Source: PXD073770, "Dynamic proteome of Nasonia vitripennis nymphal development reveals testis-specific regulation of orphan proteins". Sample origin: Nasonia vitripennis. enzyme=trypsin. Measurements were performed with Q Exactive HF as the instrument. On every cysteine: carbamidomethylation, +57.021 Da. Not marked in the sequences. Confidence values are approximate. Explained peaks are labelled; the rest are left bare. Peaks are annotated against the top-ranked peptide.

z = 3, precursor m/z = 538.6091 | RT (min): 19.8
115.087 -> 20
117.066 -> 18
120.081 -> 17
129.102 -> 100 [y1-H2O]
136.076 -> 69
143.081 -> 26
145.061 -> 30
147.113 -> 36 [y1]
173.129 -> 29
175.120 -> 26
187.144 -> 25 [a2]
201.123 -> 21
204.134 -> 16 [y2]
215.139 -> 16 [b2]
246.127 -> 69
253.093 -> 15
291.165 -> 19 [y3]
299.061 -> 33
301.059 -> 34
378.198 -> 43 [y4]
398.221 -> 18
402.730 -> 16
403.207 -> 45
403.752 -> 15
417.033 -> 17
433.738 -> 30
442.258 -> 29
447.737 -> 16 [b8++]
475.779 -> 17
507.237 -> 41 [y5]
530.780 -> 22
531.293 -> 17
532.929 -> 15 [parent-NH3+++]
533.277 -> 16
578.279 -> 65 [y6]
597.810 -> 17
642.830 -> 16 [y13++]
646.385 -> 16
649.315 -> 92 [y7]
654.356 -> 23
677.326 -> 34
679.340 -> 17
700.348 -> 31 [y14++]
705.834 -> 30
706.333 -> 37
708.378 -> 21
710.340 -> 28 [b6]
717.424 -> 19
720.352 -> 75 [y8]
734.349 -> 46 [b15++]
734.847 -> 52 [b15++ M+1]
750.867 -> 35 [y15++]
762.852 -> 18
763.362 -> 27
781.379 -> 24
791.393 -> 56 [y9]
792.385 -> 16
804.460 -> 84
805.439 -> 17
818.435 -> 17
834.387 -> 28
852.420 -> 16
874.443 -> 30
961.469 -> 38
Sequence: ITDHDKLAAAAESSGK
Reliability: 0.99
Monoisotopic mass: 1612.8057 Da
Mass error: -0.1 ppm
Explained intensity: 41%
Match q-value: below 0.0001
Source protein: Uncharacterized protein (100679446, A0A7M7H2G0)
Protein's organism: Nasonia vitripennis